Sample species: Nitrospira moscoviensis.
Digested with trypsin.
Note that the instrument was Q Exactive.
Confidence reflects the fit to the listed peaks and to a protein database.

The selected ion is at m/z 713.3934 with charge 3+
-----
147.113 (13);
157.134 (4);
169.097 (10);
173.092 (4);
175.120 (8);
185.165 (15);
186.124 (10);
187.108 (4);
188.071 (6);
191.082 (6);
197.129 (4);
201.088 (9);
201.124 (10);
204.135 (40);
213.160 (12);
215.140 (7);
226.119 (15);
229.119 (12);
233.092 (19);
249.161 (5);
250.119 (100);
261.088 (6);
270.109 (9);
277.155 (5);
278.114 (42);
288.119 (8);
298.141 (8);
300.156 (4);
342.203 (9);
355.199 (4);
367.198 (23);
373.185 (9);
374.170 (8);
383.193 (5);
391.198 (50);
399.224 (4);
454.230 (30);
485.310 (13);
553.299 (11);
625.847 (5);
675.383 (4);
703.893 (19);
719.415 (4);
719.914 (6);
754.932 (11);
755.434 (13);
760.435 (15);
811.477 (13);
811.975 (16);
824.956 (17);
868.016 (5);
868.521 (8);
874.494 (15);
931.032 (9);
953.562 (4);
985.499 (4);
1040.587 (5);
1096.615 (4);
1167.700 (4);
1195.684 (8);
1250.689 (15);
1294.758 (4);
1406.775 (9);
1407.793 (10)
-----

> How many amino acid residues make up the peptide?
Residues: 20.

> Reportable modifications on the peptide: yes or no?
None to report.

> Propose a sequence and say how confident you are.
NYLVELGVGANRLSVVSYGK
Estimated confidence: almost certain, 99%
Not ruled out: none close

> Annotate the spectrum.
y1 (147.113) | int. LV-CO (185.165) | y2-H2O (186.124) | y2-NH3 (187.108) | int. LS (201.124) | y2 (204.135) | int. LV (213.160) | int. VE (229.119) | a2 (250.119) | b2-NH3 (261.088) | y5++ (277.155) | b2 (278.114) | int. ELG (300.156) | int. LVE (342.203) | y3 (367.198) | b3-H2O (373.185) | b3-NH3 (374.170) | b3 (391.198) | int. VELG (399.224) | y4 (454.230) | y5 (553.299) | y12++ (625.847) | y13++ (675.383) | y14++ (703.893) | y15++ (760.435) | y16++ (824.956) | y17++ (874.494) | y18++ (931.032) | y12 (1250.689) | y14 (1406.775)

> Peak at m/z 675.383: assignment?
m/z 675.383 = y13++; the last 13 residues (VGANRLSVVSYGK), charge 2+.